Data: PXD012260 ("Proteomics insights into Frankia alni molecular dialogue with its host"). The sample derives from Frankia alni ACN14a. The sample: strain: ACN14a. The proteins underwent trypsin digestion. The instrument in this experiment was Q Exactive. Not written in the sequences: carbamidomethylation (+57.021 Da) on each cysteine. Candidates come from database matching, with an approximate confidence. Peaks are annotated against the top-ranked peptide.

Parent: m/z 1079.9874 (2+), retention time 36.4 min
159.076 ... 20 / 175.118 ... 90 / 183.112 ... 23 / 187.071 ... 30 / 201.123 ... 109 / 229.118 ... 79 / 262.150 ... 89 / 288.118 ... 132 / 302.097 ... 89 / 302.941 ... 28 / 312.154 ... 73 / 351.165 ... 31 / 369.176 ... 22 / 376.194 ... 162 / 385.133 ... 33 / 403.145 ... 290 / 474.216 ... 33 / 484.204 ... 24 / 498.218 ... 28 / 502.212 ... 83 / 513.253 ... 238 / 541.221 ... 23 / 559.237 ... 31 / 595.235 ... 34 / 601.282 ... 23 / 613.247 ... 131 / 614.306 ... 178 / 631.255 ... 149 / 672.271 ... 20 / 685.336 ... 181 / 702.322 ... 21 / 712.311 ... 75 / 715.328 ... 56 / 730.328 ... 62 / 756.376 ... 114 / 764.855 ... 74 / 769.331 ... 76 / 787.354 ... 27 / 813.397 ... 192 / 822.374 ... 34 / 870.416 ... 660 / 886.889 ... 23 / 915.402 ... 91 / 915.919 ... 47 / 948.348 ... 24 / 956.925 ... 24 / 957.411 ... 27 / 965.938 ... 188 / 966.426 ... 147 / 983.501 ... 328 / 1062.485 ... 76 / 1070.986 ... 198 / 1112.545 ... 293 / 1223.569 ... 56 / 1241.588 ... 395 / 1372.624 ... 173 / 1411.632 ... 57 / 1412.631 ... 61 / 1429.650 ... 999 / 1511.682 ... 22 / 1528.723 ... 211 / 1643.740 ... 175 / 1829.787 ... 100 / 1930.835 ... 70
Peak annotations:
y(14)	1429.650
y(9)	870.416
y(12)	1241.588
y(10)	983.501
y(11)	1112.545
internal TGED	403.145
y(4)	513.253
y(15)	1528.723
p-H2O^2	1070.986
y(8)	813.397
y(19)^2	965.938
y(6)	685.336
y(5)	614.306
y(16)	1643.740
y(13)	1372.624
y(3)	376.194
b(6)	631.255
internal TGE	288.118
b(6)-H2O	613.247
y(7)	756.376
a(2)	201.123
y(18)	1829.787
y(18)^2	915.402
y(1)	175.118
internal GED	302.097
y(2)	262.150
b(2)	229.118
b(8)-H2O	769.331
b(7)-H2O	712.311
y(15)^2	764.855
b(3)-H2O	312.154
y(19)	1930.835
b(7)	730.328
y(14)-NH3	1412.631
y(14)-H2O	1411.632
y(12)-H2O	1223.569
y(14)^2	715.328
y(16)^2	822.374
internal GE	187.071
b(5)-H2O	498.218
b(8)	787.354
y(19)-NH3^2	957.411
y(19)-H2O^2	956.925
y(17)^2	886.889
b(4)-H2O	369.176
y(15)-NH3	1511.682
internal TG	159.076
Best hit: EVTGEDVGMEELGGAATHNSR - confident, 99%
Precursor error: +0.3 ppm
Share of listed intensity explained: 91%
Source protein: Propionyl-CoA carboxylase beta chain (PCCase) (Propanoyl-CoA:carbon dioxide ligase) (pcc, Q0RRE6)
Species: Frankia alni
Neutral mass: 2157.960 Da